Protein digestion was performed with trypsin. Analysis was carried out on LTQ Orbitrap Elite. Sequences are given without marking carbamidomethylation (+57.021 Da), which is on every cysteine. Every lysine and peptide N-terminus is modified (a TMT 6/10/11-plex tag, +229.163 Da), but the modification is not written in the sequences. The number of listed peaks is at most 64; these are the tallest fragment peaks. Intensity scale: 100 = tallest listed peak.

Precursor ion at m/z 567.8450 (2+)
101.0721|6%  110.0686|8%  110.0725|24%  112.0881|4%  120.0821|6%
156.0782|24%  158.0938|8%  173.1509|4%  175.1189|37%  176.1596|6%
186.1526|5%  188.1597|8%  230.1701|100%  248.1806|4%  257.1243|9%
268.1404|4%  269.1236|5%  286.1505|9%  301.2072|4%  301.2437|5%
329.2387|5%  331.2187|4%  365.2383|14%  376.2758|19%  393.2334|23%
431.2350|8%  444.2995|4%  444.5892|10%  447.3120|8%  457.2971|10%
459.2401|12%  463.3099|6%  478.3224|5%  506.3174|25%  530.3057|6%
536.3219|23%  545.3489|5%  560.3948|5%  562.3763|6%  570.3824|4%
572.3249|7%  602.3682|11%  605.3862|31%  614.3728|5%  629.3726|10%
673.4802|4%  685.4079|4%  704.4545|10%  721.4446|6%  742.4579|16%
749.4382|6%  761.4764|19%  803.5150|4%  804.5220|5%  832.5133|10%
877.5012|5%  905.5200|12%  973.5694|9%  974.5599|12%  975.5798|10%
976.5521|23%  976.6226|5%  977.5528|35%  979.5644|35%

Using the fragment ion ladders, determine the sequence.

Given a precursor m/z of 567.8450 and a charge of 2+, the neutral mass equals 1133.675 Da.

With water plus a proton (19.018) as the starting point, the y ladder from the C-terminus reads:
y1 175.1189: +156.1011 = R
y ion 431.2350: +256.1161 = a mass that would fit Q + Q
y ion 530.3057: +99.0707 = V
y ion 629.3726: +99.0669 = V
y ion 742.4579: +113.0853 = L/I
Between the last y ion and the whole peptide (MH+): 392.22 = Y with the terminal +229.16

From a start of one proton (1.007), the b ions read from the N-terminal end:
b1 393.2334: +392.2261 = Y with the terminal +229.16
b2 506.3174: +113.0840 = L/I
b3 605.3862: +99.0688 = V
b4 704.4545: +99.0683 = V
b5 761.4764: +57.0219 = G
b6 832.5133: +71.0369 = A
Difference between MH+ less water and the last b ion: 284.16 = perhaps Q + R (order unknown)

Given the precursor mass, the b ion at 832.5133 and the y ion at 175.1189 break bonds that are 128.06 apart: Q

The matched sequence, YIVVGAQR, has a theoretical mass of 1133.676 Da. Caveat: nothing in these steps tells L from I.

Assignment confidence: confident
Fragment assignments:
immonium Q	101.0721
immonium R-NH3	112.0881
y1-NH3+	158.0938
y1+	175.1189
whole tag	230.1701
internal GAQ	257.1243
y2-NH3+	286.1505
a1+	365.2383
b1+	393.2334
y4+	431.2350
a2+	478.3224
b2+	506.3174
y5+	530.3057
b3+	605.3862
y6+	629.3726
b4+	704.4545
y7+	742.4579
b5+	761.4764
a6+	804.5220
b6+	832.5133